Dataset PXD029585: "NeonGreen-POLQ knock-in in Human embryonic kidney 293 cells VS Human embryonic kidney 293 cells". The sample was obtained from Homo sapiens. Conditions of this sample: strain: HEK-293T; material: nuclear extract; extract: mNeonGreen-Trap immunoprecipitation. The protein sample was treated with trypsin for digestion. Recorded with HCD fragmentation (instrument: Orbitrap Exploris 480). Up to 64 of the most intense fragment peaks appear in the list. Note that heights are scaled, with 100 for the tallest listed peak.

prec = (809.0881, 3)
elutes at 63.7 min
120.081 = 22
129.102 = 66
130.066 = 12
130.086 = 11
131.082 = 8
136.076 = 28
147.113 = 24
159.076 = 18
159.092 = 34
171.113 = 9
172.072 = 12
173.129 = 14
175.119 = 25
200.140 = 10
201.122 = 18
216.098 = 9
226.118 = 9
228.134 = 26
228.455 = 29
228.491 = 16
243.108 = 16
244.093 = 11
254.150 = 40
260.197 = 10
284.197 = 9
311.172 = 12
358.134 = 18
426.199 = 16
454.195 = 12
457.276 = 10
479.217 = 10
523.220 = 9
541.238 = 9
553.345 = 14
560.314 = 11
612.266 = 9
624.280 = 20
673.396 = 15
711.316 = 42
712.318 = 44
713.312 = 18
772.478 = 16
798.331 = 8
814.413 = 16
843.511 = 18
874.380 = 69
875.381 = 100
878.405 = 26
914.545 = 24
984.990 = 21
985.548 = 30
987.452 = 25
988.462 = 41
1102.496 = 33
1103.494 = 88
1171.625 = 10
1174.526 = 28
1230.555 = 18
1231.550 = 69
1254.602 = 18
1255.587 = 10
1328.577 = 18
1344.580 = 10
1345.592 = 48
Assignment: KSQLPAEGDAGAEWAAAVLKQER (prob. 90%)
Theoretical neutral mass: 2424.2397 Da; Precursor mass error: +1.1 ppm; Intensity explained: 16%
Annotation: 175.119: y(1); 560.314: y(4); 673.396: y(5); 772.478: y(6); 843.511: y(7); 914.545: y(8); 984.990: y(19)^2+; 457.276: b(4); 1254.602: b(13); 712.318: b(14)-17^2+; 159.092: imm. W
Probably mixed in: ASLNGADIYSGCCTLK [z=2] - 147.113: y(1); 159.076: b(2); 260.197: y(2); 711.316: y(7); 874.380: y(8); 1102.496: y(10); 1230.555: y(12)